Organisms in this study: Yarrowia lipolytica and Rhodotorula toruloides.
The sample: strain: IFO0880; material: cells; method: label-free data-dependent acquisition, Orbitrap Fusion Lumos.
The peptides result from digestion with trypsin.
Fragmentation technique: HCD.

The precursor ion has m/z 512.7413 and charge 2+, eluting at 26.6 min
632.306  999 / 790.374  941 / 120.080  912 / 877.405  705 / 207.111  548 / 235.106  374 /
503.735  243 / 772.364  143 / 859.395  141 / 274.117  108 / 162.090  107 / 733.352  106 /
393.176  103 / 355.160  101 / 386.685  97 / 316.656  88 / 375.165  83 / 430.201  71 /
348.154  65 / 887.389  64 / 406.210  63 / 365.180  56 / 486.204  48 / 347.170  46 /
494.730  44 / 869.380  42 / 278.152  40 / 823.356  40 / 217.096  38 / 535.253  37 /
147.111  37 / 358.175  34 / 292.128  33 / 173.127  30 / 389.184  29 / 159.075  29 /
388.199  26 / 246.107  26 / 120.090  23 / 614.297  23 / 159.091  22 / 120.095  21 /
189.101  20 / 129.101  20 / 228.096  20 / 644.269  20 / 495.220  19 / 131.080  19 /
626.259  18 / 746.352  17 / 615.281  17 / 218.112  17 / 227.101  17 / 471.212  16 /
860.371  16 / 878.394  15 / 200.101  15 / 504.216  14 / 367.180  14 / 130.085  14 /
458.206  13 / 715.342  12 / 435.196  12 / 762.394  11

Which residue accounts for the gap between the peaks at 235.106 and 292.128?
A difference of 57.022 is observed; it matches glycine (G), residue mass 57.021.

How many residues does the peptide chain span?
9 amino acid residues.

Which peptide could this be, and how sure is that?
FSGTPEQMK (confidence 99%)

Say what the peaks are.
{"147.111": "y1", "278.152": "y2", "406.210": "y3", "535.253": "y4", "632.306": "y5", "316.656": "y5++", "733.352": "y6", "367.180": "y6++", "790.374": "y7", "877.405": "y8", "235.106": "b2", "292.128": "b3", "393.176": "b4", "129.101": "y1-H2O", "130.085": "y1-NH3", "388.199": "y3-H2O", "389.184": "y3-NH3", "614.297": "y5-H2O", "615.281": "y5-NH3", "715.342": "y6-H2O", "358.175": "y6-H2O++", "772.364": "y7-H2O", "386.685": "y7-H2O++", "859.395": "y8-H2O", "430.201": "y8-H2O++", "217.096": "b2-H2O", "274.117": "b3-H2O", "375.165": "b4-H2O", "207.111": "a2", "365.180": "a4", "503.735": "prec-H2O++", "131.080": "int. GT-CO", "159.075": "int. GT", "227.101": "int. PE", "228.096": "int. SGT-H2O", "246.107": "int. SGT", "355.160": "int. PEQ", "486.204": "int. PEQM", "120.080": "immonium F"}

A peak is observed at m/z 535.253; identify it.
m/z 535.253 is due to y4, that is, the last 4 residues (EQMK), charge 1+.

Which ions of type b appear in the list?
b2, b3 and b4.

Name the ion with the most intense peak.
m/z 632.306 is assigned as y5, that is, the last 5 residues (PEQMK), charge 1+.

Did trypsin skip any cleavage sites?
There are none.